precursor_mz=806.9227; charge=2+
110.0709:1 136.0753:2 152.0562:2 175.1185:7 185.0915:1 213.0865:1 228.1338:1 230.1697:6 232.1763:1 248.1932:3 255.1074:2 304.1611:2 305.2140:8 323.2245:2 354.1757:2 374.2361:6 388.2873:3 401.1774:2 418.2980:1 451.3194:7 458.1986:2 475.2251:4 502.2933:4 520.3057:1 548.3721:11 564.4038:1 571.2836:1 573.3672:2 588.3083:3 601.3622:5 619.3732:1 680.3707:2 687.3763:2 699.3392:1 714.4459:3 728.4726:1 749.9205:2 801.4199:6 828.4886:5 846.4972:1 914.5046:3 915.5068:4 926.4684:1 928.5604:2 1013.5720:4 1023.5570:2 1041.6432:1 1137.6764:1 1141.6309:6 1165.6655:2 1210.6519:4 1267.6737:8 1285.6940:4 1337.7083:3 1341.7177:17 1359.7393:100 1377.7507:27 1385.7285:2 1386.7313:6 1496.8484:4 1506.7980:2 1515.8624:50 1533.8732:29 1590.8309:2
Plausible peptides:
#1 (+304.21)-S(+79.97)QVINVIGNER | 0.99
Elemental formula: C59[13C]7H115N18[15N]2O24P
Calculated monoisotopic mass: 1611.8306 Da
Precursor error: +0.1 ppm
Share of listed intensity explained: 17%
Measured neutral mass: 1611.831 Da
Order not fixed by the main ion series: G8-N9
Fragment ions: intact tag at 305.21 | y_1 at 175.12 | y_10 at 1141.63 | y_7 at 801.42 | b_3-H3PO4 at 601.36 | b_5-H3PO4 at 828.49 | b_2-H3PO4 at 502.29 | y_4 at 475.23 | y_9 at 1013.57 | y_8 at 914.50 | y_5 at 588.31 | b_4-H3PO4 at 714.45 | y_6 at 687.38 | y_3-NH3 at 401.18 | y_4-NH3 at 458.20 | y_2 at 304.16 | y_5-NH3 at 571.28 | b_5 at 926.47 | b_3 at 699.34

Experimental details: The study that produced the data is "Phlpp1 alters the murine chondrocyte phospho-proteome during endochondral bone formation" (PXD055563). The material is from Mus musculus. Sample details: material: chondrocytes; extract: phosphopeptide enriched (Fe-NTA); fraction: 08. The peptides come from proteins digested with trypsin. Note that the instrument was Orbitrap Fusion Lumos.